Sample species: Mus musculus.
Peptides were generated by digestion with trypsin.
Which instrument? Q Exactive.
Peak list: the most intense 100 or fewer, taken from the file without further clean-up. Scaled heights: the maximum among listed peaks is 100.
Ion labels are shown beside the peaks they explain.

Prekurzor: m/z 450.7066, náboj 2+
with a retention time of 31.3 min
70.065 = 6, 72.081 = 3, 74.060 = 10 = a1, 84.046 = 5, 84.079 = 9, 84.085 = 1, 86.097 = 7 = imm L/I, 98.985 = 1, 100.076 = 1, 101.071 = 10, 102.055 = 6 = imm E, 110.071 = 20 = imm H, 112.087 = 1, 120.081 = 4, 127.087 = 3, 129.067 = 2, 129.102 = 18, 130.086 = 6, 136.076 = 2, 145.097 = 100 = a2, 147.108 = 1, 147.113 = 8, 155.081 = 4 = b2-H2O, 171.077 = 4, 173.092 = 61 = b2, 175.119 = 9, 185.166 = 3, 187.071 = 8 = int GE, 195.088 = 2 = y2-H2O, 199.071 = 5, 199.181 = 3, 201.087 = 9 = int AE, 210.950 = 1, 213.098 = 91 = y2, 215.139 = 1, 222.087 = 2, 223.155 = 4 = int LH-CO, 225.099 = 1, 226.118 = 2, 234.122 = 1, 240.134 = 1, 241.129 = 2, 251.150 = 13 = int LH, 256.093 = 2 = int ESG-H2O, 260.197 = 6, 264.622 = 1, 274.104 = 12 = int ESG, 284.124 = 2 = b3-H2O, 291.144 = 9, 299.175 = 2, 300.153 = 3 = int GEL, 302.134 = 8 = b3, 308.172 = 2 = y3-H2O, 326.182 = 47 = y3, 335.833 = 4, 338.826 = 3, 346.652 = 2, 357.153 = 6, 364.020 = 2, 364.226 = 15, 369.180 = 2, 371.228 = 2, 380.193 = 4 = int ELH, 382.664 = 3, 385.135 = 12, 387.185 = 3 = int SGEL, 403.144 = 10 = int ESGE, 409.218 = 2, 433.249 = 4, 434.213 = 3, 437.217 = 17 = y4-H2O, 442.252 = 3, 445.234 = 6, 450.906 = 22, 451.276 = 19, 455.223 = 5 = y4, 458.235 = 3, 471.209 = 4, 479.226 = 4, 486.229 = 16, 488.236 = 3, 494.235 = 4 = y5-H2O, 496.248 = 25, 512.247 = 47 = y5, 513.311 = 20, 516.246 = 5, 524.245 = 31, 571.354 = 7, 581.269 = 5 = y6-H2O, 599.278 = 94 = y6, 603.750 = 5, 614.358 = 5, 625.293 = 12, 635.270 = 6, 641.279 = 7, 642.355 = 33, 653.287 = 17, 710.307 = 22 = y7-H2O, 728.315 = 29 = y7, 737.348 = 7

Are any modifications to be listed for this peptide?
No, none.

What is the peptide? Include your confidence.
TAESGELHG (0.99)

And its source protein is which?
Transthyretin (Ttr, P07309), residues 69 to 77.

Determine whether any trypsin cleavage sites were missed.
Zero.